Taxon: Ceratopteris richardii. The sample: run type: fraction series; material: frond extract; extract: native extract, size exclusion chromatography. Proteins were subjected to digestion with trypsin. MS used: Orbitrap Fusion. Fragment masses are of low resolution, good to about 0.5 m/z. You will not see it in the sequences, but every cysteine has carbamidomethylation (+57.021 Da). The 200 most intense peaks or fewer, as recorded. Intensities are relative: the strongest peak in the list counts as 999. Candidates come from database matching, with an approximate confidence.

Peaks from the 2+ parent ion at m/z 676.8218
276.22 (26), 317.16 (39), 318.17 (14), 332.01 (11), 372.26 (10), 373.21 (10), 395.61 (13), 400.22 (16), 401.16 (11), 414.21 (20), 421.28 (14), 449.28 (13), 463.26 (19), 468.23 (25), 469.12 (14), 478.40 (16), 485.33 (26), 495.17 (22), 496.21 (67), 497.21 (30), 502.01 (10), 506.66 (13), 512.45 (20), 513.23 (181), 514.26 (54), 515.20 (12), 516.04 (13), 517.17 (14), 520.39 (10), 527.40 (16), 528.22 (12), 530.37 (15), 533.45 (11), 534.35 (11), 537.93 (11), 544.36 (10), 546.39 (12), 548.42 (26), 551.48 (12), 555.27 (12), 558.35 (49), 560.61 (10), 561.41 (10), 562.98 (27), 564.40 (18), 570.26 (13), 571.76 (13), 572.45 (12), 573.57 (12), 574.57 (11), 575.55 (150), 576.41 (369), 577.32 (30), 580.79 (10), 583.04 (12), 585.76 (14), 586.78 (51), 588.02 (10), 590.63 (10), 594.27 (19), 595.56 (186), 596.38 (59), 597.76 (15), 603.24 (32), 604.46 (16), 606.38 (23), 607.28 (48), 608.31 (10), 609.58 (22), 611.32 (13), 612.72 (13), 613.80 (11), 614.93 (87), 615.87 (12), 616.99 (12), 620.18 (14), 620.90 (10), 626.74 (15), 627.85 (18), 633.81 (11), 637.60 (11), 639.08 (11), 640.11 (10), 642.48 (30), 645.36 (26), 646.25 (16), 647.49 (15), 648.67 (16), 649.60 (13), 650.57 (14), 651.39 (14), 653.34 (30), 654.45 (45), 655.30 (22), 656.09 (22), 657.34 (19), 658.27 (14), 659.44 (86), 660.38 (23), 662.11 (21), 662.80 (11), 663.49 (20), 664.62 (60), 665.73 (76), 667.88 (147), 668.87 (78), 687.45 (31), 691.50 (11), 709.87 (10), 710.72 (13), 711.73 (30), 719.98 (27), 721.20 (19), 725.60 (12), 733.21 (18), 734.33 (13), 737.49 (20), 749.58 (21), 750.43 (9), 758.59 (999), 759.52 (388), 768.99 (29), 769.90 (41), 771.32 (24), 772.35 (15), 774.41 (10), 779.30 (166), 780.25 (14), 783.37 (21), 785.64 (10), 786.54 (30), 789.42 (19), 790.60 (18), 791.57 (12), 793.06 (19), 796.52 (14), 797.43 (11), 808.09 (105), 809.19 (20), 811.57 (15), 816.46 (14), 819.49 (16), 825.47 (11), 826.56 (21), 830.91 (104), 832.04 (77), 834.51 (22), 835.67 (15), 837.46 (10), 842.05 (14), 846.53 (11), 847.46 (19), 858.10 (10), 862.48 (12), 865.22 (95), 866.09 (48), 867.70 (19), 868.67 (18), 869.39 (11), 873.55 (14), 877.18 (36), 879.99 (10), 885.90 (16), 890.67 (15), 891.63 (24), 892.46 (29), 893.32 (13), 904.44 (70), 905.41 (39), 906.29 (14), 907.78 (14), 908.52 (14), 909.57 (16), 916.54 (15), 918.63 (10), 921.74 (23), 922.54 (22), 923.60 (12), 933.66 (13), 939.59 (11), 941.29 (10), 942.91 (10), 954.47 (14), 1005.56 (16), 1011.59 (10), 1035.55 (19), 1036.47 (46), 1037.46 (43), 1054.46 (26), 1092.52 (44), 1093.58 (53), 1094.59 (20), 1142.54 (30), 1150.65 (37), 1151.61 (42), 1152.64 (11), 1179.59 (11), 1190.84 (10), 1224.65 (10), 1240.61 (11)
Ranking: {"YPGMGNAVMDLGK": 0.90}
Calculated monoisotopic mass: 1351.6264 Da | Backbone bonds with an ion: 3 of 12 | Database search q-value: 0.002 | Observed mass: 1351.629 Da | Stretches of unproven order: G3-D10, L11-K13
Peaks accounted for: 317.16: y3, 414.21: y4-H2O, 595.56: y12++, 603.24: b6-NH3, 645.36: y6-NH3, 667.88: precursor-H2O++, 1036.47: b10, 1092.52: y11